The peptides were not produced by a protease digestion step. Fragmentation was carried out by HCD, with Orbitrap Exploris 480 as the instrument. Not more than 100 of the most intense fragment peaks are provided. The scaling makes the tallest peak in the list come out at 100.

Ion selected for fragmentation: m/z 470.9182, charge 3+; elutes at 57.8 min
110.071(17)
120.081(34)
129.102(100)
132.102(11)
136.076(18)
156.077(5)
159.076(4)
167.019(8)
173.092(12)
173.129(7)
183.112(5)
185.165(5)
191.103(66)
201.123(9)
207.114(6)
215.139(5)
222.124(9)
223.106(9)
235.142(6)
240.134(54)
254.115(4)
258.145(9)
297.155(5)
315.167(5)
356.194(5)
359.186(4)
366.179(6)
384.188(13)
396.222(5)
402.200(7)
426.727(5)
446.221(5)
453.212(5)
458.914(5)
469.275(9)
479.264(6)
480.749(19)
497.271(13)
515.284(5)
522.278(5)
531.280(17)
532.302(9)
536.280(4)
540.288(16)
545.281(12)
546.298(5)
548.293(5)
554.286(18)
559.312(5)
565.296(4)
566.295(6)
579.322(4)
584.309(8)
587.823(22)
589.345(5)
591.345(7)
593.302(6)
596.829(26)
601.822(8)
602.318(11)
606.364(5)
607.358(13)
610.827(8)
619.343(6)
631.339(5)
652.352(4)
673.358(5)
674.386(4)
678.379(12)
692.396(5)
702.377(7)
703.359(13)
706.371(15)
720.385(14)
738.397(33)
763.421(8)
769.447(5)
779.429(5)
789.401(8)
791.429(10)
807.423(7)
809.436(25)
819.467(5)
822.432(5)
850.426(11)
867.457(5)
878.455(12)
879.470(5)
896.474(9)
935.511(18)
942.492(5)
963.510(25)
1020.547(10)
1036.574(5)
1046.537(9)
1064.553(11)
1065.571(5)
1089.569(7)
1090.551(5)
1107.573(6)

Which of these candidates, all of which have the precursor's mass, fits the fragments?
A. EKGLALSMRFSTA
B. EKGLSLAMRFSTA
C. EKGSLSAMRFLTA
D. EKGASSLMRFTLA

The answer is C, EKGSLSAMRFLTA. The b and y ions that match come to 4 for A, 6 for B, 15 for C and 8 for D.

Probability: 99%
Interpreted peaks:
191.103  y2
607.358  y5
738.397  y6
809.436  y7
896.474  y8
258.145  b2
315.167  b3
402.200  b4
515.284  b5
602.318  b6
673.358  b7
480.749  b9++
1107.573  b10
554.286  b10++
610.827  b11++
173.092  y2-H2O
589.345  y5-H2O
720.385  y6-H2O
791.429  y7-H2O
396.222  y7-H2O++
878.455  y8-H2O
540.288  y10-NH3++
240.134  b2-H2O
297.155  b3-H2O
384.188  b4-H2O
497.271  b5-H2O
584.309  b6-H2O
942.492  b9-H2O
545.281  b10-H2O++
601.822  b11-H2O++
652.352  b12-H2O++
159.076  int. SA
173.129  int. SL-CO
183.112  int. SL-H2O
201.123  int. SL
215.139  int. LT
359.186  int. AMR
446.221  int. SAMR
120.081  imm F